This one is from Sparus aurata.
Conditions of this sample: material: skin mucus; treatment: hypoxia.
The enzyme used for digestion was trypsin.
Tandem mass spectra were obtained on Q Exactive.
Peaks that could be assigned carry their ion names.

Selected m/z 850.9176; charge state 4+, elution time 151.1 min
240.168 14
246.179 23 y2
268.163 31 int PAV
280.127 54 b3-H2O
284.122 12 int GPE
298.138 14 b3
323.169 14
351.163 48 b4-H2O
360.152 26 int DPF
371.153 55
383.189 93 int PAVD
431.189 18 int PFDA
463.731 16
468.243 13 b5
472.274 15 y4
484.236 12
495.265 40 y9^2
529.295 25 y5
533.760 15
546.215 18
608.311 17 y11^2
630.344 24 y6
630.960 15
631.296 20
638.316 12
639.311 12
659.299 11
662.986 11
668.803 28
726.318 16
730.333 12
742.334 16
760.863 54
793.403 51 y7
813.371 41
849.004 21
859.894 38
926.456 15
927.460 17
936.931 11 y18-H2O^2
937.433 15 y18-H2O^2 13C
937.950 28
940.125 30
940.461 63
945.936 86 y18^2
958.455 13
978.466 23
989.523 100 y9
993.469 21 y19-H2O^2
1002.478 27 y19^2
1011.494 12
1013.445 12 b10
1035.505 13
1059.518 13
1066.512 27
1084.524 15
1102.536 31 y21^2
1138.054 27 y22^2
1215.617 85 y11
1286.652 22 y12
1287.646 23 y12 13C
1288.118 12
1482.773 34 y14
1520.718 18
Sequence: EAPAVDPFDALASILPSADPVAPEPVYTGPEVK, carrying a calcium ion in place of two protons (+37.947 Da) at an undetermined site (90%)
Protein match: Calpastatin (cast, A0A671UB59)
Protein's organism: Sparus aurata
Precursor neutral mass: 3399.641 Da